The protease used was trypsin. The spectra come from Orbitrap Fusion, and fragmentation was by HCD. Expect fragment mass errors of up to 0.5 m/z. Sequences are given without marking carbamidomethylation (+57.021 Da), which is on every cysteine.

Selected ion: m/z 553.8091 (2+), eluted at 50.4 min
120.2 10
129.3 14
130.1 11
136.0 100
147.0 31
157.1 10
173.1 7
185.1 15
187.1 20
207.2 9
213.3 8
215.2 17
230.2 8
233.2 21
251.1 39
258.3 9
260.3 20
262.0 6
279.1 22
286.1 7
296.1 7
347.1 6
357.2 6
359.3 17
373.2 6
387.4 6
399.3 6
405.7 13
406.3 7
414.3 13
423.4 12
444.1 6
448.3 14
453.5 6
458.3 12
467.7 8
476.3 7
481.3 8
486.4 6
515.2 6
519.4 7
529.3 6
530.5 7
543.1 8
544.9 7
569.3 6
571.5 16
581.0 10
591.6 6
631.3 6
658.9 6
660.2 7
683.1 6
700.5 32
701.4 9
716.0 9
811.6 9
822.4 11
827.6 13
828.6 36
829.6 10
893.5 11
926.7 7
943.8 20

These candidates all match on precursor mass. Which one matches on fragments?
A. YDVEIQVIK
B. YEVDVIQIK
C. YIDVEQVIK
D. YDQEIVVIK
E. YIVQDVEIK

D, that is, YDQEIVVIK.

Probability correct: 99%
Identified fragments: 129.3 -> y1-H2O, 147.0 -> y1, 251.1 -> a2, 260.3 -> y2, 279.1 -> b2, 359.3 -> y3, 458.3 -> y4, 544.9 -> precursor-H2O 2+, 571.5 -> y5, 631.3 -> b5-H2O, 700.5 -> y6, 701.4 -> y6 iso1, 811.6 -> y7-NH3, 828.6 -> y7, 829.6 -> y7 iso1